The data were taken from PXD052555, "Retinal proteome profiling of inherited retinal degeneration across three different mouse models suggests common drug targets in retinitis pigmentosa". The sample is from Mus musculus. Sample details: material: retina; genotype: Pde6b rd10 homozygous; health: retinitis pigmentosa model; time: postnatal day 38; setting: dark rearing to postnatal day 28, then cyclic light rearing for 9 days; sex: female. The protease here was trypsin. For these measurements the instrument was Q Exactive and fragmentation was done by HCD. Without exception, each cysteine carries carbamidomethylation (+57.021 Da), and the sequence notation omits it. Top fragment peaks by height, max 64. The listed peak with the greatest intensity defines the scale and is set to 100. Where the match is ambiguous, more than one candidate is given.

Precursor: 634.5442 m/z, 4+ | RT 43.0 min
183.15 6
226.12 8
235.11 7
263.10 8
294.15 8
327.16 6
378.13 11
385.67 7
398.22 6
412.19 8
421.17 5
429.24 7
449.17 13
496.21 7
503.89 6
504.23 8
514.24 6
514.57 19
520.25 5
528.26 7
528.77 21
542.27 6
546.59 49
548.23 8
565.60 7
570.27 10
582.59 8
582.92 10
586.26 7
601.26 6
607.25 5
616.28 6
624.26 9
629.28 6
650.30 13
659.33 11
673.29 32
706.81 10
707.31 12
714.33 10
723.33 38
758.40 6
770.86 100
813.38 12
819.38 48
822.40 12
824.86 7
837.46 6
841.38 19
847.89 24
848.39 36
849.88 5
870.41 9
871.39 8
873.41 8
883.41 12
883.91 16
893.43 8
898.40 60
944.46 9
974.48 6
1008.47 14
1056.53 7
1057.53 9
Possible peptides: no reliable match
Neutral mass: 2534.148 Da